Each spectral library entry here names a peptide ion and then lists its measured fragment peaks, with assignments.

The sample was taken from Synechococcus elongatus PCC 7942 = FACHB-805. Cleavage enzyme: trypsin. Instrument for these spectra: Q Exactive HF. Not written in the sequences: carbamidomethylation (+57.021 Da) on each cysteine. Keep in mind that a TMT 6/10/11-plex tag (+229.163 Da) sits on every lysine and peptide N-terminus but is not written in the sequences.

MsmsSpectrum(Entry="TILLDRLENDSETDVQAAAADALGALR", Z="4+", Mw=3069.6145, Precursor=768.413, peaks=[(110.07, 114), (115.09, 88), (120.08, 259), (136.08, 190), (143.08, 104), (155.08, 86), (158.09, 121, "y1-NH3"), (169.13, 110), (175.12, 468, "y1"), (186.09, 114), (197.13, 111), (217.08, 95), (230.17, 639, "intact tag"), (242.15, 143, "int ALG"), (246.16, 222), (248.18, 270), (258.11, 91, "int AAD"), (281.19, 121), (288.20, 96, "y2"), (312.16, 164), (376.28, 737), (416.26, 168, "y4"), (433.30, 101), (447.31, 99), (475.34, 118), (489.36, 115), (495.25, 274), (514.32, 92), (546.38, 178), (562.38, 186), (573.83, 229), (600.38, 276, "y6"), (617.42, 99), (627.40, 114), (630.38, 163), (636.32, 190), (659.39, 108), (665.89, 583), (675.46, 143), (706.90, 231, "b10++"), (715.43, 396), (740.49, 106), (741.49, 118), (750.42, 108, "b11++"), (750.92, 112, "b11++ 13C"), (771.97, 144), (786.45, 211, "y8"), (814.94, 174, "b12++"), (815.44, 221, "b12++ 13C"), (844.98, 86), (845.48, 101), (854.58, 108), (857.49, 212, "y9"), (872.48, 116), (922.98, 711, "b14++"), (923.48, 999, "b14++ 13C"), (928.52, 149, "y10"), (962.54, 125), (972.51, 96, "b15++"), (973.01, 144, "b15++ 13C"), (989.49, 115), (999.56, 152, "y11"), (1102.57, 108), (1115.58, 95)])
Certainty: 99%

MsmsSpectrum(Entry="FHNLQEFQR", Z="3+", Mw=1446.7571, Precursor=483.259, peaks=[(110.07, 999, "H immonium"), (112.09, 91, "R-NH3 immonium"), (115.09, 78), (116.07, 83), (120.08, 341, "F immonium"), (136.08, 156), (141.10, 45), (143.12, 44), (155.12, 40), (158.09, 154, "y1-NH3"), (173.15, 42), (175.12, 634, "y1"), (176.16, 54), (181.10, 54), (183.11, 50), (186.12, 52), (200.14, 65), (211.64, 40), (211.65, 111), (230.17, 585, "intact tag"), (241.17, 128), (243.66, 599), (248.18, 550), (257.65, 284, "b2++"), (258.11, 41, "int QE"), (269.12, 61), (276.13, 58, "int FQ"), (286.15, 99, "y2-NH3"), (288.20, 85), (296.69, 60), (300.68, 60), (303.18, 73, "y2"), (305.20, 45), (314.67, 445, "b3++"), (325.69, 108), (339.69, 52), (348.71, 169), (349.24, 138, "a1"), (357.22, 46), (369.72, 52), (371.22, 108, "b4++"), (376.28, 53), (377.24, 440, "b1"), (382.24, 42), (401.20, 62), (401.76, 42), (416.19, 41), (423.25, 84), (450.25, 150, "y3"), (455.32, 44), (486.30, 125, "a2"), (514.30, 465, "b2"), (566.29, 55), (579.29, 213, "y4"), (592.37, 42), (628.34, 152, "b3"), (655.33, 43), (656.33, 61), (689.34, 44, "y5-H2O"), (690.32, 167, "y5-NH3"), (707.35, 204, "y5"), (710.44, 47), (738.43, 113), (820.43, 70, "y6")])
Certainty: 99%

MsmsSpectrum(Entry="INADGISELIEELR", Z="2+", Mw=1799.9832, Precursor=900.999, peaks=[(110.07, 61), (115.09, 57), (120.08, 290), (136.08, 158), (158.09, 86, "y1-NH3"), (173.15, 58), (175.12, 381, "y1"), (176.16, 56), (183.15, 116), (188.16, 67), (197.13, 72), (200.10, 66), (201.09, 54), (211.14, 77), (213.09, 68), (227.10, 66), (230.17, 999, "intact tag"), (241.08, 82), (242.15, 87), (248.18, 637), (268.17, 65), (271.18, 51, "y2-NH3"), (277.12, 54), (288.20, 217, "y2"), (300.12, 62), (310.10, 173), (311.16, 81), (315.26, 156, "a1"), (328.11, 142), (329.24, 87), (343.25, 149, "b1"), (376.28, 413), (381.14, 112), (399.15, 70), (417.25, 71, "y3"), (443.28, 49), (447.31, 199), (457.30, 106, "b2"), (489.36, 105), (518.35, 126), (544.37, 50), (557.35, 82), (560.40, 57), (589.39, 99), (643.36, 188, "b4"), (660.42, 95), (700.38, 87, "b5"), (721.37, 107), (759.49, 52), (772.46, 61, "y6"), (778.39, 53), (779.92, 49), (813.47, 64, "b6"), (829.46, 69), (893.42, 49), (950.47, 87), (1029.54, 132, "b8"), (1032.03, 73), (1142.63, 72, "b9"), (1158.64, 289, "y10"), (1458.74, 111, "y13"), (1642.87, 57), (1643.87, 91), (1646.88, 71)])
Certainty: 99%

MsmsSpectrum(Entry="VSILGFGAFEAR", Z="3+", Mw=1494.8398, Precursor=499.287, peaks=[(110.07, 11), (112.09, 15, "R-NH3 immonium"), (114.07, 18), (115.09, 17), (116.07, 19), (120.08, 999, "F immonium"), (158.09, 63, "y1-NH3"), (175.12, 146, "y1"), (177.10, 132, "int GF-CO"), (186.12, 11), (191.12, 28, "int AF-CO"), (205.10, 82, "int GF"), (208.15, 14), (219.11, 19, "int AF"), (229.13, 53, "y2-NH3"), (230.17, 116, "intact tag"), (231.11, 19), (246.16, 246, "y2"), (248.18, 14), (249.12, 27, "int FE-CO"), (261.64, 19, "y4++"), (262.12, 39, "int GFG"), (276.13, 42, "int FGA"), (277.12, 52, "int FE"), (301.24, 54, "a1"), (305.16, 12), (329.24, 116, "b1"), (333.16, 11, "int GFGA"), (340.16, 25), (343.25, 23), (348.16, 22, "int AFE"), (357.19, 12, "y3-H2O"), (358.17, 15, "y3-NH3"), (375.20, 84, "y3"), (386.26, 24), (388.28, 27, "a2"), (398.26, 56, "b2-H2O"), (405.18, 15, "int GAFE"), (415.27, 13), (416.27, 393, "b2"), (456.34, 18), (471.35, 13), (483.35, 16), (501.36, 156, "a3"), (505.24, 19, "y4-NH3"), (511.34, 74, "b3-H2O"), (522.27, 147, "y4"), (529.35, 410, "b3"), (571.37, 36), (588.39, 11), (593.30, 83, "y5"), (614.44, 17, "a4"), (633.30, 13, "y6-NH3"), (642.44, 137, "b4"), (650.33, 330, "y6"), (698.46, 12), (699.46, 312, "b5"), (756.44, 16), (797.39, 42, "y7"), (818.53, 13), (854.42, 128, "y8"), (856.51, 10), (884.50, 12), (903.55, 21, "b7")])
Certainty: 99%